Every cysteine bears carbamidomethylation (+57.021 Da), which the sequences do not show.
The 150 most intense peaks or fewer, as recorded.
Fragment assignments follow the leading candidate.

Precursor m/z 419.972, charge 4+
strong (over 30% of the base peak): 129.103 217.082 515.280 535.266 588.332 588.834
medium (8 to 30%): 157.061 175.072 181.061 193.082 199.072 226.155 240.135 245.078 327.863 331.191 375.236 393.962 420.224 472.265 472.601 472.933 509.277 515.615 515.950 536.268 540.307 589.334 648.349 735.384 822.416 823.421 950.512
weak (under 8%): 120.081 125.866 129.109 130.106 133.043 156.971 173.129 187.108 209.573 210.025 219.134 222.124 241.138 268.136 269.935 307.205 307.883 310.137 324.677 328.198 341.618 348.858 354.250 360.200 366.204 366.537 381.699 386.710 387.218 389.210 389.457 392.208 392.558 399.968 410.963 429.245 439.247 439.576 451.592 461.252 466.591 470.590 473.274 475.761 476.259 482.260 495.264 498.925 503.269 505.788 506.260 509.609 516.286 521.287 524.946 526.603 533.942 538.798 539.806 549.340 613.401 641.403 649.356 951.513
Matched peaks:
219.13  y2 +TV
375.24  y3 +R
535.27  y4 +C
268.14  y4(2+)
648.35  y5 +L
324.68  y5(2+)
735.38  y6 +S
822.42  y7 +S
950.51  y8 +K
475.76  y8(2+)
539.81  y9(2+) +K
588.33  y10(2+) +P
392.56  y10(3+)
521.29  y13(3+) +EEK
245.08  b2 +DE
506.26  b9-H2O(2+)
217.08  a2
354.25  int(KPK)
641.40  int(PKKSSL)
133.04  immonium C(cam)
536.27  y4 M+1
540.31  y9(2+) M+1
588.83  y10(2+) M+1
589.33  y10(2+) M+2
649.36  y5 M+1
823.42  y7 M+1
951.51  y8 M+1
Match: DEEKPKKSSLCRTV (99%)
Mods: only the fixed ones
Elemental formula: C69H121N21O25S
Calculated mass: 1675.8563 Da
Intensity explained: 39%
Precursor neutral mass: 1675.859 Da
Peptide ends: one end was not made by the enzyme
Order not shown by the fragments: E3-K4, T13-V14

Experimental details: The enzyme used for digestion was Asp-N. Fragment spectra were generated by HCD and measured on Orbitrap Exploris 480.